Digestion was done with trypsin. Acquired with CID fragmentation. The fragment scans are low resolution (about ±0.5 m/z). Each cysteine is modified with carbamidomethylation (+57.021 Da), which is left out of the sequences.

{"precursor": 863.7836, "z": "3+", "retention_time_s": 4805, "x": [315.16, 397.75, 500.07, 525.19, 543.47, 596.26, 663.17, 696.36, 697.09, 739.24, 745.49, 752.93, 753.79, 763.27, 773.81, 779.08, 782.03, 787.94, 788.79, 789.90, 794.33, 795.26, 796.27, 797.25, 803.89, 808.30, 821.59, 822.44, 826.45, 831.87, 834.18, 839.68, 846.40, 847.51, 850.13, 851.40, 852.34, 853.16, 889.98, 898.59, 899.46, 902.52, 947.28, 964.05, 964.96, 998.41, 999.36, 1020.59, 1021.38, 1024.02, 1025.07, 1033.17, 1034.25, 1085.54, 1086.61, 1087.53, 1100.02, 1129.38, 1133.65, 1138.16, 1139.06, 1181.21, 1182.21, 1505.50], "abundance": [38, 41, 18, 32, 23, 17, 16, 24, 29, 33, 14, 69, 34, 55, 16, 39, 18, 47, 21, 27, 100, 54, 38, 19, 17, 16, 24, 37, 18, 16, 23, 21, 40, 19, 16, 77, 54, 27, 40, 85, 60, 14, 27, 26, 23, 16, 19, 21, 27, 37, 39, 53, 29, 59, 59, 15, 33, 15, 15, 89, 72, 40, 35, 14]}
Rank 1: DIYSALNAVSGHYISFGPTAPIPAK, probability 0.99
Molecular formula: C120H181N29O35
Monoisotopic mass: 2588.3275 Da
Precursor mass error: +0.6 ppm
Backbone bonds with an ion: 12 of 24
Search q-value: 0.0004
Observed mass: 2588.329 Da
Stretches of unproven order: D1-I2, S4-A5, N7-Y13, P18-T19, P21-I22, P23-K25
Identified fragments: 315.16 -> y3+, 397.75 -> y8++, 525.19 -> y5+, 543.47 -> y11++, 596.26 -> y6+, 663.17 -> b6+, 696.36 -> b13++, 752.93 -> b14++, 794.33 -> y8+, 795.26 -> y8+ isotope, 851.40 -> y9+, 852.34 -> y9+ isotope, 898.59 -> b17++, 947.28 -> b9+ or b18++, 964.05 -> y19++, 998.41 -> y10+, 1020.59 -> y20++, 1033.17 -> b20++, 1085.54 -> y11+, 1100.02 -> y22++, 1138.16 -> b22++, 1181.21 -> y23++